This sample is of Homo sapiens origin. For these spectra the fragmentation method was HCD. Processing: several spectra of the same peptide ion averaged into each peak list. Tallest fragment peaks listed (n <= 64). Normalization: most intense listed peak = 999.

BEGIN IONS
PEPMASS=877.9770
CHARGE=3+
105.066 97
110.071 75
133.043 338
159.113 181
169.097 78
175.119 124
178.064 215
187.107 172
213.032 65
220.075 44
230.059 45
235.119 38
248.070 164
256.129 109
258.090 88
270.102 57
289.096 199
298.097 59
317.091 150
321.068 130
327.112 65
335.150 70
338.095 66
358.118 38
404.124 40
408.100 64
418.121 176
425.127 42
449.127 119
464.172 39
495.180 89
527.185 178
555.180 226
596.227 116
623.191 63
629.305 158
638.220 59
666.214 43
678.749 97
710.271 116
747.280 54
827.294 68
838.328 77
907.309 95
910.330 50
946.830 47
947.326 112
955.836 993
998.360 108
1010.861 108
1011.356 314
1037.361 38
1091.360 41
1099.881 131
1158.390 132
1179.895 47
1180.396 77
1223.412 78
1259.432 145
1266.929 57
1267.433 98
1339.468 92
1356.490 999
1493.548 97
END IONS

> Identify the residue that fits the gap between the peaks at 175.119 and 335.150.
Spacing 160.031 -> cysteine (C) with carbamidomethylation, residue mass 160.031.

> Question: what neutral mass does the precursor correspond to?
With 1.00728 as the proton mass, (m/z − 1.00728) × 3 = 2630.909 Da.

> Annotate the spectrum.
175.119: y1+ | 335.150: y2+ | 495.180: y3+ | 596.227: y4+ | 710.271: y5+ | 838.328: y6+ | 998.360: y7+ | 1158.390: y8+ | 1259.432: y9+ | 1356.490: y10+ | 678.749: y10++ | 1493.548: y11+ | 747.280: y11++ | 827.294: y12++ | 907.309: y13++ | 955.836: y14++ | 1099.881: y16++ | 1179.895: y17++ | 1223.412: y18++ | 1266.929: y19++ | 187.107: b2+ | 1339.468: y10-NH3+ | 946.830: y14-H2O++ | 947.326: y14-NH3++ | 1010.861: y15-H2O++ | 1011.356: y15-NH3++ | 1091.360: y16-NH3++ | 169.097: b2-H2O+ | 256.129: b3-H2O+ | 159.113: a2+ | 220.075: SC(cam)-CO internal | 230.059: SC(cam)-H2O internal | 235.119: HP internal | 248.070: SC(cam) internal | 258.090: PC(cam) internal | 270.102: C(cam)H-CO internal | 289.096: C(cam)Q internal | 298.097: C(cam)H internal | 321.068: C(cam)C(cam) internal | 408.100: SC(cam)C(cam) internal | 418.121: PC(cam)C(cam) internal | 449.127: C(cam)C(cam)Q internal | 555.180: PC(cam)C(cam)H internal | 110.071: imm(H) | 133.043: imm(C(cam)) | 1180.396: y17++ iso1 | 1267.433: y19++ iso1

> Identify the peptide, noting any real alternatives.
  VSSC(cam)C(cam)QPC(cam)C(cam)HPTC(cam)C(cam)QNTC(cam)C(cam)R 99%

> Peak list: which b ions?
b2.

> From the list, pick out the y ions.
y1, y2, y3, y4, y5, y6, y7, y8, y9, y10, y11, y12, y13, y14, y16, y17, y18 and y19.

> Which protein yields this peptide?
Keratin-associated protein 9-3 (KRTAP9-3, Q9BYQ3), residues 39 to 58; it is shared, with other genes numbering 1.